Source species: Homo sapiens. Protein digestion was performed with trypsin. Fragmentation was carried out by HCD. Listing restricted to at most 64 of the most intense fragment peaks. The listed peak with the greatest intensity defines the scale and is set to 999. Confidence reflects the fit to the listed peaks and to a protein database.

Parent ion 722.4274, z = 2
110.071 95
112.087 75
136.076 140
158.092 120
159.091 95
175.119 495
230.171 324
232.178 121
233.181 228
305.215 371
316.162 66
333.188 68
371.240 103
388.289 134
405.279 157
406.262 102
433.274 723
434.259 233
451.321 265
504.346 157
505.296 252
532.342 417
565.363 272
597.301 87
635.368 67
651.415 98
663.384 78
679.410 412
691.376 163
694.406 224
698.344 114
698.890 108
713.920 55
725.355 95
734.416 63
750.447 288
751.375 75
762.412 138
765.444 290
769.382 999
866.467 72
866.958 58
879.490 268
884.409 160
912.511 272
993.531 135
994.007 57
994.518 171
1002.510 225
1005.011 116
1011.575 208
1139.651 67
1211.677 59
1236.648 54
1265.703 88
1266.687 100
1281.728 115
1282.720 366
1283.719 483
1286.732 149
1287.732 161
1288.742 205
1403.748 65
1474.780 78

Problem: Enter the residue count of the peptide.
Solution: Length: 7 residues.

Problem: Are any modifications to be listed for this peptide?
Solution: Yes, specifically a TMTpro tag on the N-terminus and a TMTpro tag on K7.

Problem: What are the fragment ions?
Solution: [(305.215, "whole tag"), (405.279, "a1"), (433.274, "b1"), (451.321, "y1"), (504.346, "a2"), (532.342, "b2"), (565.363, "y2"), (651.415, "a3"), (679.410, "b3"), (694.406, "y3"), (713.920, "p-17(2+)"), (750.447, "b4"), (765.444, "y4"), (879.490, "b5"), (912.511, "y5"), (993.531, "b6"), (1011.575, "y6")]

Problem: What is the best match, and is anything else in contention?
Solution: [+304.2071]-QVFAENK[+304.2071]
Match confidence: 99%

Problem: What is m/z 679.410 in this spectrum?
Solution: m/z 679.410 corresponds to b3, i.e. the first 3 residues (QVF), charge 1+.

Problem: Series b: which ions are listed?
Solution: b1, b2, b3, b4, b5 and b6.

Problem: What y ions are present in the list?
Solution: y1, y2, y3, y4, y5 and y6.

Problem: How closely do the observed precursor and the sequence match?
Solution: The expected m/z is 722.4262, making the error +1.7 ppm.